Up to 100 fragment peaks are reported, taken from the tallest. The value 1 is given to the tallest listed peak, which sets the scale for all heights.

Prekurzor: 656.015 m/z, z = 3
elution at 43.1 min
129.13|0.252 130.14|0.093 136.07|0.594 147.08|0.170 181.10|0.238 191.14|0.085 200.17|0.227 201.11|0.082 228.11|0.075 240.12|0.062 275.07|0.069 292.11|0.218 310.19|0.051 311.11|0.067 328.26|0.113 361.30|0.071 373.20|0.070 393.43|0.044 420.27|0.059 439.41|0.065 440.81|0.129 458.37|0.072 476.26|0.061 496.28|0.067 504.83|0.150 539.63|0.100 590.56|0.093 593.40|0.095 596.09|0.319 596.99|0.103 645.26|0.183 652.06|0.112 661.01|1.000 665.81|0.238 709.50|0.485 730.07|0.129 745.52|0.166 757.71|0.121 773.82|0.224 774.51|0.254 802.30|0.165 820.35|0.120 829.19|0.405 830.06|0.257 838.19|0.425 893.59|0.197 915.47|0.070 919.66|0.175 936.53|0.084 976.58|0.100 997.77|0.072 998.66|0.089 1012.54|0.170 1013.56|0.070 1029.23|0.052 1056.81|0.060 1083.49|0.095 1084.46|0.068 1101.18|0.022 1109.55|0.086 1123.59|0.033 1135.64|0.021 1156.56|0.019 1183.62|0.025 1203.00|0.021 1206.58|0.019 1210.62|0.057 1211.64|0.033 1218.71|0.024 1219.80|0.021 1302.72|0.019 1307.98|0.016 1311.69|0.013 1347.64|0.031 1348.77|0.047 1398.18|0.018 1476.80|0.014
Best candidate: YQQAQEEIMKLKDTLK (confidence 99%)
PTMs: none | Molecular formula: C86H144N22O28S | Matched intensity: 30% | Source protein: Ankycorbin (Rai14, Q9EP71) | Location: 601-616 | Taxon: Mus musculus | Neutral mass: 1965.023 Da | Order not shown by the fragments: Y1-Q2, A4-Q5, E7-I8, M9-K12, T14-L15
Fragment assignments:
mz,ion
147.08,y1 +K
361.30,y3 +TL
181.10,y3++
476.26,y4 +D
976.58,y8
1218.71,y10 +EI
1347.64,y11 +E
773.82,y13++ +AQ
838.19,y14++ +Q
292.11,b2 +YQ
420.27,b3 +Q
129.13,y1-H2O
458.37,y4-H2O
829.19,y14-H2O++
275.07,b2-NH3
136.07,Y immonium
1219.80,y10 isotope

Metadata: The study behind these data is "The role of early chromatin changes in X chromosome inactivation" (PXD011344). The material is from Mus musculus. The sample: strain: TX1072 female embryonic stem cell line or derived clone; material: embryonic stem cell nuclear extract; extract: anti-FLAG immunoprecipitation, on-bead digest. For digestion, trypsin was used. Note that the data were acquired on Orbitrap Fusion with HCD fragmentation. Fragment m/z values are accurate only to about 0.5.